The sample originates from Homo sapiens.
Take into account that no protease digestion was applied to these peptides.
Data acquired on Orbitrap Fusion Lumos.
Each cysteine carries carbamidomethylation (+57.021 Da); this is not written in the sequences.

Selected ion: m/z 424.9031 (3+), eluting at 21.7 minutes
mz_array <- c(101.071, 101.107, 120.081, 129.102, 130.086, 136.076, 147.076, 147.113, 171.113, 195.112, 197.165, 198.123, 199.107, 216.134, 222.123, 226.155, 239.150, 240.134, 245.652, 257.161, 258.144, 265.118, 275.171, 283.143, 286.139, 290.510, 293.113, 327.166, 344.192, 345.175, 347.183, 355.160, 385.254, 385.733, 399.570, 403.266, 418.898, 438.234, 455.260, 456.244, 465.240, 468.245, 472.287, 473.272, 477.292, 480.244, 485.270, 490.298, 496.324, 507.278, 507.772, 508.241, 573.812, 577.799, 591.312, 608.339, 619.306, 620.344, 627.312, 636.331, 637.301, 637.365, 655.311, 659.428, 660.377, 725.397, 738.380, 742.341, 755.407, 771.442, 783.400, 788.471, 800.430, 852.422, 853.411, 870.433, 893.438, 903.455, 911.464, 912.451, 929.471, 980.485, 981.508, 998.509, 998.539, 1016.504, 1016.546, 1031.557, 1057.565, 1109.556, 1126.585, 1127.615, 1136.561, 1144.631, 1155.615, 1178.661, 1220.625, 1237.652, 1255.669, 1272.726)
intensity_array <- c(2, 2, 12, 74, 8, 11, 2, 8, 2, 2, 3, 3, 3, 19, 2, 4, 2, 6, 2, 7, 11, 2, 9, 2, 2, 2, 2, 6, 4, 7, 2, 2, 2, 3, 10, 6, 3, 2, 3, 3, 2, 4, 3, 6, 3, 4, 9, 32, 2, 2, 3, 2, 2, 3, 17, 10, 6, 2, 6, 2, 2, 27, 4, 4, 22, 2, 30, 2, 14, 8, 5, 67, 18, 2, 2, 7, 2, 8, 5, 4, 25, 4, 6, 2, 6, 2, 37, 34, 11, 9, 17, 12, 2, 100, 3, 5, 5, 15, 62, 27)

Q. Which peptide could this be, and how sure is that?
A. KSKEYFSKQK (99%)

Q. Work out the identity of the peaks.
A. [(129.102, "y1-H2O"), (490.298, "y4"), (637.365, "y5"), (929.471, "y7"), (216.134, "b2"), (800.430, "y6"), (1126.585, "b9"), (755.407, "a6"), (120.081, "immonium F"), (258.144, "y2-NH3"), (136.076, "immonium Y"), (1057.565, "y8"), (608.339, "a5"), (1109.556, "b9-NH3"), (275.171, "y2"), (147.113, "y1"), (130.086, "y1-NH3"), (870.433, "b7"), (257.161, "y2-H2O"), (345.175, "internal SKE"), (981.508, "b8-NH3"), (619.306, "b5-NH3"), (327.166, "internal SKE-H2O"), (473.272, "b4"), (403.266, "y3"), (911.464, "y7-H2O"), (783.400, "b6"), (912.451, "y7-NH3"), (344.192, "internal SKQ"), (455.260, "b4-H2O"), (456.244, "b4-NH3"), (198.123, "b2-H2O"), (472.287, "y4-H2O"), (418.898, "precursor-H2O+++"), (199.107, "b2-NH3"), (636.331, "b5"), (853.411, "b7-NH3"), (101.071, "immonium Q"), (245.652, "y4++"), (508.241, "internal SKEY"), (852.422, "b7-H2O"), (620.344, "y5-NH3"), (465.240, "y7++"), (101.107, "a1"), (385.254, "y3-H2O")]

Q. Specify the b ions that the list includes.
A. b2, b4, b5, b6, b7 and b9.

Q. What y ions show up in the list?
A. y1, y2, y3, y4, y5, y6, y7 and y8.

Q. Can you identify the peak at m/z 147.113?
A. The annotation at m/z 147.113 is y1, which stands for the last residue (K), charge 1+.

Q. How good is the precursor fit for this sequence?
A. Expected m/z 424.9031; deviation +0.1 ppm.